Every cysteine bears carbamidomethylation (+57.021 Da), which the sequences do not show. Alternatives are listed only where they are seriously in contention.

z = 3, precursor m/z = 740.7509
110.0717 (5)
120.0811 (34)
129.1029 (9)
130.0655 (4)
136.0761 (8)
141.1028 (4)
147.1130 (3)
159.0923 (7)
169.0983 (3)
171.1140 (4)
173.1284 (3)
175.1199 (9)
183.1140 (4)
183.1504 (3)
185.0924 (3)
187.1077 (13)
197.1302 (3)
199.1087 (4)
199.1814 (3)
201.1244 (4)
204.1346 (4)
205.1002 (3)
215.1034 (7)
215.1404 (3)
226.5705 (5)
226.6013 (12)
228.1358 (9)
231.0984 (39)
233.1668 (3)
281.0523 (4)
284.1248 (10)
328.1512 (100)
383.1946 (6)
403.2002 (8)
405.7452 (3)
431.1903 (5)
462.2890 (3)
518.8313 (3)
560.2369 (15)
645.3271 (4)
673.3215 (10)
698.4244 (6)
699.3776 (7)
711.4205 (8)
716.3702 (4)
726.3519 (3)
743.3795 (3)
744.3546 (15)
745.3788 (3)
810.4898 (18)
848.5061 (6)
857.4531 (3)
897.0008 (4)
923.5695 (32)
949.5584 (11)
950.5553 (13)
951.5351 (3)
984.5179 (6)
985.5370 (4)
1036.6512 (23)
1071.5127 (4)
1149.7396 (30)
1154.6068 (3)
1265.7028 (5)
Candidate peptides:
- KGALNVGAVLILPEGFELAPPD [0.90]
Monoisotopic mass: 2219.2202 Da
Explained intensity: 58%
Observed mass: 2219.231 Da
Termini: one end was not made by the enzyme
Order not shown by the fragments: K1-A8, P13-A19, P21-D22
Marked peaks: 120.0811 -> b3-H2O++, 169.0983 -> b2-NH3, 171.1140 -> internal AV, 228.1358 -> internal LN, 231.0984 -> y2, 284.1248 -> internal PEG, 328.1512 -> y3, 405.7452 -> b9++, 462.2890 -> b10++, 518.8313 -> b11++, 560.2369 -> internal PEGFE, 673.3215 -> internal PEGFEL, 711.4205 -> b8, 810.4898 -> b9, 923.5695 -> b10, 1036.6512 -> b11, 1071.5127 -> y10, 1149.7396 -> b12

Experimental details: The analysed material came from Arabidopsis thaliana. Sample conditions: strain: Col-0; genotype: wild type; treatment: 15N metabolic labelling. The protein sample was treated with trypsin for digestion. Spectra from Orbitrap Exploris 240, fragmentation method HCD.